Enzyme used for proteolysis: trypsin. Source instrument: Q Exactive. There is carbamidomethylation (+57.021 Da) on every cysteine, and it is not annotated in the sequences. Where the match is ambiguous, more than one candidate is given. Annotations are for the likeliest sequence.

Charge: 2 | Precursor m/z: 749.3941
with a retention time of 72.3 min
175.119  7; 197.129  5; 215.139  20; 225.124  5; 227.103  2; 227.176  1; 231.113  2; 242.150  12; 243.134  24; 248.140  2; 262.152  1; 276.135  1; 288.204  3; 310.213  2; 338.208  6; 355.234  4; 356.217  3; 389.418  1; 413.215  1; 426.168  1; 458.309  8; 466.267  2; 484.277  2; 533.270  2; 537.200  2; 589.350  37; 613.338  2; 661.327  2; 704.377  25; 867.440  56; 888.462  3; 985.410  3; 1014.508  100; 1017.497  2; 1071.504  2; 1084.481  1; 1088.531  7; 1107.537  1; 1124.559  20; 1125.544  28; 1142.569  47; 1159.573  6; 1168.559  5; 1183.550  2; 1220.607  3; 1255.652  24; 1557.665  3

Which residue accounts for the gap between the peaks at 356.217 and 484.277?
The peaks are 128.060 apart, matching glutamine (Q) with residue mass 128.059.

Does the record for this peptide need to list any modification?
Modifications to report: none.

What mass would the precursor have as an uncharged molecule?
That works out to 1496.774 Da: (m/z − 1.00728) × 2.

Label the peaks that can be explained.
1014.508 is y(8), 867.440 is y(7), 1142.569 is y(9), 589.350 is y(5), 1125.544 is y(9)-17, 704.377 is y(6), 1255.652 is y(10), 243.134 is b(2), 215.139 is a(2), 1124.559 is y(9)-18, 242.150 is int(LQ), 458.309 is y(4), 175.119 is y(1), 338.208 is b(3)-18, 225.124 is b(2)-18, 355.234 is int(LLQ), 288.204 is y(2), 356.217 is b(3), 466.267 is b(4)-18, 613.338 is b(5)-18, 484.277 is b(4), 248.140 is int(QF-28), 276.135 is int(QF), 227.176 is int(LL), 426.168 is int(FYD)

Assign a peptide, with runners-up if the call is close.
ELLQFYDMGIIR, probability 0.99
Apparently also in the isolation window: LEYTVIGVNVAAENLQAAESR (3+), giving 262.152 is y(2), 533.270 is y(5), 661.327 is y(6), 1017.497 is y(9), 1088.531 is y(10), 1159.573 is y(11)